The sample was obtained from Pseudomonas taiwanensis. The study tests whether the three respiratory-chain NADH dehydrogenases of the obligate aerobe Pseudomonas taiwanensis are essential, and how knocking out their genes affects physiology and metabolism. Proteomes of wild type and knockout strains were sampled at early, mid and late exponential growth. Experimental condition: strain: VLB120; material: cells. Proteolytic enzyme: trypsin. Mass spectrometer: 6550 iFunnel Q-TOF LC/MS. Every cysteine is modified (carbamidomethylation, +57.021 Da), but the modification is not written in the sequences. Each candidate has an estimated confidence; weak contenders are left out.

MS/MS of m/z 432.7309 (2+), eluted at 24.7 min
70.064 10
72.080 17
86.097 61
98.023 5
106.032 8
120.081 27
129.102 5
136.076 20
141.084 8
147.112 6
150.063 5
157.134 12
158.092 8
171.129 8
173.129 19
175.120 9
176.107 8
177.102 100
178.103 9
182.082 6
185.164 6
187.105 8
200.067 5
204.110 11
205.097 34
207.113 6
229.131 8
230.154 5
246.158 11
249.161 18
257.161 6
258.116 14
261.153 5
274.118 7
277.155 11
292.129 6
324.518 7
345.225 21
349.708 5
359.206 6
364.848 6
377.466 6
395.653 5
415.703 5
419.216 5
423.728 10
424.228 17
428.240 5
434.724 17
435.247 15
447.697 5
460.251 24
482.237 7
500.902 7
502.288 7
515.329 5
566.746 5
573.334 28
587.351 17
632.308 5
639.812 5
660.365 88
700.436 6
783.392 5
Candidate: GFSLDVAR (confident)
PTMs: none | Precursor mass error: -3.3 ppm | Matched intensity: 55% | Backbone bonds with an ion: 6 of 7 | Source protein: Serine--tRNA ligase (serS, A0A7L9GFS5) | Protein positions: 22-29 | Neutral mass: 863.447 Da | Order not shown by the fragments: G1-F2
Ion assignments:
| m/z | ion |
|---|---|
| 175.12 | y1 |
| 246.16 | y2 |
| 345.23 | y3 |
| 460.25 | y4 |
| 573.33 | y5 |
| 660.37 | y6 |
| 205.10 | b2 |
| 292.13 | b3 |
| 158.09 | y1-NH3 |
| 229.13 | y2-NH3 |
| 274.12 | b3-H2O |
| 177.10 | a2 |
| 423.73 | precursor-H2O++ |
| 72.08 | imm V |
| 86.10 | imm L/I |
| 120.08 | imm F |
| 178.10 | a2 isotope |